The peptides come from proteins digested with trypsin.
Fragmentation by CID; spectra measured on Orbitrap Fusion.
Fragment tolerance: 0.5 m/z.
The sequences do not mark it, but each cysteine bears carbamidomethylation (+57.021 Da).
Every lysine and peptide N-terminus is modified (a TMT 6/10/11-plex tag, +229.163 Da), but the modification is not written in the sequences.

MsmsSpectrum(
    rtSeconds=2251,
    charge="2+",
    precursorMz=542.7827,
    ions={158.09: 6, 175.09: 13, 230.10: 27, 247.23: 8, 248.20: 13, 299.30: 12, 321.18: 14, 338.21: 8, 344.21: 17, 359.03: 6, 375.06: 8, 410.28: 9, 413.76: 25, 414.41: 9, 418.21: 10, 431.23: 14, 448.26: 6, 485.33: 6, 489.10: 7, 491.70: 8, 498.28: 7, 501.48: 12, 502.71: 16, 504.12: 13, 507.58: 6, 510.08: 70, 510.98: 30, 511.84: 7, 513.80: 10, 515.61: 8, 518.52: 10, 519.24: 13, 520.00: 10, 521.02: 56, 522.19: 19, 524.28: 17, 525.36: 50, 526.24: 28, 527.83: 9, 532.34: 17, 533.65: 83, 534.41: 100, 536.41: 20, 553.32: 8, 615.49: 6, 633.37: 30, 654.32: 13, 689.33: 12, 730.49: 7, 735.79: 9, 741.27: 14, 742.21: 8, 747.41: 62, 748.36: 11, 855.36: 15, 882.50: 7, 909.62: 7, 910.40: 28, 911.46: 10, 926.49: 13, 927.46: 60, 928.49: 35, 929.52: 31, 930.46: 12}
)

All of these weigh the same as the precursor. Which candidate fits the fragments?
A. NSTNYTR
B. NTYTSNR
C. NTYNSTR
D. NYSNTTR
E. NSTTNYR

NSTTNYR, candidate E. How many b and y ions match? 8 for A, 4 for B, 4 for C, 6 for D and 11 for E.

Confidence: confident
Annotation: 533.65: precursor-H2O++, 747.41: b5, 633.37: b4, 910.40: b6, 532.34: b3, 344.21: b1, 741.27: y6, 431.23: b2, 321.18: y2-NH3, 654.32: y5, 175.09: y1, 748.36: b5 13C, 911.46: b6 13C, 553.32: y4, 338.21: y2, 742.21: y6 13C, 730.49: b5-NH3, 882.50: a6, 158.09: y1-NH3